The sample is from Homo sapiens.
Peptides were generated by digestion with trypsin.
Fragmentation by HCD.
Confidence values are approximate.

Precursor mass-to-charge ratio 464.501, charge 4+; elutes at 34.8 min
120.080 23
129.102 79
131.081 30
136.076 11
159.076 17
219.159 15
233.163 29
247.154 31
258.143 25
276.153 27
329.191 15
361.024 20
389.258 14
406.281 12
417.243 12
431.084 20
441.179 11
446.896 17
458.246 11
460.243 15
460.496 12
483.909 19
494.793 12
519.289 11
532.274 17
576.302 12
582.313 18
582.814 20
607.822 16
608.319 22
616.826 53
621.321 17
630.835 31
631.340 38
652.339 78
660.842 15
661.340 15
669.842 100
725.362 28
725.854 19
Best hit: KFLQPGSPRKPPMDEK
Chance of being right: 0.90
PTMs: none | Calculated monoisotopic mass: 1853.9822 Da | Matched intensity: 42% | Residues whose order the peaks leave open: F2-L3, G6-D14, E15-K16
Annotated peaks: 120.080: imm(F) | 129.102: y(1)-H2O | 258.143: y(2)-H2O | 276.153: y(2) | 389.258: b(3) | 441.179: int PPMD | 446.896: y(12)³⁺ | 460.243: precursor-NH3⁴⁺ | 460.496: precursor-NH3⁴⁺ 13C | 576.302: y(15)³⁺ | 621.321: y(11)²⁺ | 660.842: y(12)-H2O²⁺ | 661.340: y(12)-NH3²⁺ | 669.842: y(12)²⁺ | 725.362: y(13)-NH3²⁺